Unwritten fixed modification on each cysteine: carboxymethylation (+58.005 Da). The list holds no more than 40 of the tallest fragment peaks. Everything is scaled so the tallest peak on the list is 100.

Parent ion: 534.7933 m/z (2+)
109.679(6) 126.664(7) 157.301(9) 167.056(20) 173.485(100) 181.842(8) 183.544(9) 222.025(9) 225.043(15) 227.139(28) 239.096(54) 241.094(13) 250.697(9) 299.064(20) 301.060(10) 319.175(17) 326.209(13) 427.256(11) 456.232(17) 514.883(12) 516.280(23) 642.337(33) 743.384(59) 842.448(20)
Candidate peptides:
* [Formyl]-VVVTSVHGSR - 85%
Modified residues: formylation on the N-terminus
Calculated mass: 1067.5724 Da
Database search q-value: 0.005
Observed mass: 1067.572 Da
Order not shown by the fragments: V1-V2, S5-V6, G8-R10
Assignments:
- 227.139: b2
- 319.175: y3
- 326.209: b3
- 427.256: b4
- 456.232: y4
- 642.337: y6
- 743.384: y7
- 842.448: y8

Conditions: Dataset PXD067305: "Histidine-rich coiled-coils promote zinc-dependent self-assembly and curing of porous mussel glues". Species sampled: Mytilus edulis. Digestion of the proteins employed trypsin. The peptides were measured on Orbitrap Fusion.